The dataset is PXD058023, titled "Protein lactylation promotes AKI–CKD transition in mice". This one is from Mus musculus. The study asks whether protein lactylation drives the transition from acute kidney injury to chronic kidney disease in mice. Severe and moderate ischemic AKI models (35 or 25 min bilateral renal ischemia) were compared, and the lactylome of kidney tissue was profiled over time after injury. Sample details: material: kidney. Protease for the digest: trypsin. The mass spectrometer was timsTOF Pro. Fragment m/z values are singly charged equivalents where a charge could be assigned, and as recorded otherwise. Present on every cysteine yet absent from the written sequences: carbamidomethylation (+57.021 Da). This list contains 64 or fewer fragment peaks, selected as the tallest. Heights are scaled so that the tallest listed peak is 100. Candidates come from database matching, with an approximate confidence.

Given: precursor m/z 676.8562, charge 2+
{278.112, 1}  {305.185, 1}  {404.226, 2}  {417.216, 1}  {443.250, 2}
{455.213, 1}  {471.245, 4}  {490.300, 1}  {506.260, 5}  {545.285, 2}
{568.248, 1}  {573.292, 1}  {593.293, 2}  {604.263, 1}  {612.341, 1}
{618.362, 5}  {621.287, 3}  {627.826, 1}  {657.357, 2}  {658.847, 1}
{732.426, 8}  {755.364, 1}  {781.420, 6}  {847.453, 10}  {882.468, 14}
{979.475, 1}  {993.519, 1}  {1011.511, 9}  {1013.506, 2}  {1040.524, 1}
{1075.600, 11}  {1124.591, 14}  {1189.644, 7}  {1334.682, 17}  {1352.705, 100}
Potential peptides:
* VELETYK(+86.04)QTR | 90%
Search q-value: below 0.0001
Source protein: RUN and FYVE domain-containing protein 1 (Rufy1, Q8BIJ7)
Residues: 388-397
Observed mass: 1351.698 Da
Order taken from the database: V1-E2, Q8-R10
Assigned peaks: y3 = 404.23 | a4 = 443.25 | b4 = 471.25 | y7 2+ = 506.26 | y4 = 618.36 | y5 = 781.42 | y6 = 882.47 | y7 = 1011.51 | y8 = 1124.59 | precursor = 1352.71